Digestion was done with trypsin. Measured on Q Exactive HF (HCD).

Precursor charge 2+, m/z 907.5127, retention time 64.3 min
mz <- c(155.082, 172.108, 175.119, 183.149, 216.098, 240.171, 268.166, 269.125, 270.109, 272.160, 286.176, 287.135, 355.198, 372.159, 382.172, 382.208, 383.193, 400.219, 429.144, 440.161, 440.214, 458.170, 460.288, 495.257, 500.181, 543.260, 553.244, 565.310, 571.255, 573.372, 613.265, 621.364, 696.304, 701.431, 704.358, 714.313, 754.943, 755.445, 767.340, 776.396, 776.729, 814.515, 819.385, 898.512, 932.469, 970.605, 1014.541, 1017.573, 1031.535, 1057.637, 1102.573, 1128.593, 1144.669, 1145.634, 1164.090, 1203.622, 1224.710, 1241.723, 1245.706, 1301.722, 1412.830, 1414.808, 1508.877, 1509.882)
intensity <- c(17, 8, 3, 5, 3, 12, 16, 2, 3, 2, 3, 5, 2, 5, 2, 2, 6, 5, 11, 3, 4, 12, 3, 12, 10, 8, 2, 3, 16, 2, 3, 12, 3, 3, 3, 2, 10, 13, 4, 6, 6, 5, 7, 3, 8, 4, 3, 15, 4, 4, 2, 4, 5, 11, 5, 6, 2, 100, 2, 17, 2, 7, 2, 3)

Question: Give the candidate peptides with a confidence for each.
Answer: QSALLGVQPLLEGLGYR
Reliability: 99%
Competing matches: none close

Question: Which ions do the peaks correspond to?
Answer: 1301.722 [y_12] | 1017.573 [y_9] | 755.445 [y_14-H2O(2+)] | 1145.634 [y_10] | 1414.808 [y_13] | 383.193 [b_4-NH3] | 287.135 [b_3] | 400.219 [b_4] | 175.119 [y_1] | 898.512 [parent-H2O(2+)] | 216.098 [b_2] | 1509.882 [y_14-H2O] | 270.109 [b_3-NH3] | 565.310 [y_5] | 272.160 [internal SAL] | 382.208 [b_4-H2O] | 269.125 [b_3-H2O]

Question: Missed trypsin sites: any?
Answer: No, none.